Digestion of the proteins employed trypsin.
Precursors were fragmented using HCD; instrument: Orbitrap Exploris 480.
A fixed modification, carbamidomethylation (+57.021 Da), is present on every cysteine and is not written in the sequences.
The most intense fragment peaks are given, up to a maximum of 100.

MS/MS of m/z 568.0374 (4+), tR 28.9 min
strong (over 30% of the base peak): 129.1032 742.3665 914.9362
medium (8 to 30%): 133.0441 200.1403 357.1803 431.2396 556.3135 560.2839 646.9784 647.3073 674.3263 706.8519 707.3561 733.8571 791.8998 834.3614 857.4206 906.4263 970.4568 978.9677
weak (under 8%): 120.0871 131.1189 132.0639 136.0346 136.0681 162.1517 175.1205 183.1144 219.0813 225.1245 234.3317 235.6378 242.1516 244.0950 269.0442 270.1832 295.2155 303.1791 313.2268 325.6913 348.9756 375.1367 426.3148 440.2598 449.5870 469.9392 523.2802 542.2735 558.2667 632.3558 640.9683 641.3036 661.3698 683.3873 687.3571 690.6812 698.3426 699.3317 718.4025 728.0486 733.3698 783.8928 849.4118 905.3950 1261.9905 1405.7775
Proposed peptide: AKIQDMVAIRHTACNEQQR
Confidence: 0.99
Mods: only the fixed ones; Chemical formula: C92H157N33O30S2; Backbone bonds with an ion: 16 of 18; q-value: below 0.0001; Measured neutral mass: 2268.120 Da
Fragment annotation:
175.1205 y1
303.1791 y2
431.2396 y3
560.2839 y4
674.3263 y5
834.3614 y6
905.3950 y7
706.8519 y11^2
742.3665 y12^2
791.8998 y13^2
857.4206 y14^2
914.9362 y15^2
978.9677 y16^2
690.6812 y17^3
733.3698 y18^3
200.1403 b2
313.2268 b3
556.3135 b5
687.3571 b6
632.3558 b11^2
718.4025 b13^2
542.2735 y4-H2O
641.3036 y10-H2O^2
698.3426 y11-NH3^2
733.8571 y12-NH3^2
906.4263 y15-NH3^2
970.4568 y16-NH3^2
183.1144 b2-NH3
295.2155 b3-H2O
242.1516 IQ internal
244.0950 QD internal
357.1803 IQD internal
375.1367 QDM internal
133.0441 C(cam) immonium
707.3561 y11^2+i